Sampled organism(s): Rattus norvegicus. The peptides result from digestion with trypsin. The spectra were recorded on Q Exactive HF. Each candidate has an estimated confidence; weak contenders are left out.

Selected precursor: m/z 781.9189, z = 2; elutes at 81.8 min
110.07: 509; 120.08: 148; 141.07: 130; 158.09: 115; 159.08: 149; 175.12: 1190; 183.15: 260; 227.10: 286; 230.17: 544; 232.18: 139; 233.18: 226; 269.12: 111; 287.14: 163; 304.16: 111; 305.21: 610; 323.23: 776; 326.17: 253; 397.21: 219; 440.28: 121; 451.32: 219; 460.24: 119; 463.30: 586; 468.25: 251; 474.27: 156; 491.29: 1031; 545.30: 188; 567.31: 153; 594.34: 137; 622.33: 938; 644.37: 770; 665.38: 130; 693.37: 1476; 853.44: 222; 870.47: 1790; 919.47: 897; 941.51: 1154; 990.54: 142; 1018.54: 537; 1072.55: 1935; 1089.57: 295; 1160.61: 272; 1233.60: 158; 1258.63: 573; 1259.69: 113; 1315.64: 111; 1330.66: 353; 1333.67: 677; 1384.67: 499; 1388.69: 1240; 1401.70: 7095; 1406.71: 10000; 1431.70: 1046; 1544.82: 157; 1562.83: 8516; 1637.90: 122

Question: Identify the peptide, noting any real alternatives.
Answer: [+304.2071]-WMAPEVAAVER
Match confidence: firm

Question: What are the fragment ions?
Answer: y1 +R (175.12) | y2 +E (304.16) | y4 +AV (474.27) | y5 +A (545.30) | y6 +V (644.37) | y8 +PE (870.47) | y9 +A (941.51) | y10 +M (1072.55) | b1 +[+304.2071]-W (491.29) | b2 +M (622.33) | b3 +A (693.37) | b5 +PE (919.47) | b6 +V (1018.54) | b7 +A (1089.57) | b8 +A (1160.61) | b9 +V (1259.69) | y1-NH3 (158.09) | y2-NH3 (287.14) | y8-NH3 (853.44) | a1 (463.30) | a2 (594.34) | a3 (665.38) | a6 (990.54) | p (1562.83) | int. PEV (326.17) | int. APEV (397.21) | int. PEVAA (468.25) | int. PEVAAV (567.31) | cleaved tag (305.21)

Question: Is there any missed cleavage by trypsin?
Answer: No.

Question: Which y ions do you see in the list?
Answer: y1, y2, y4, y5, y6, y8, y9 and y10.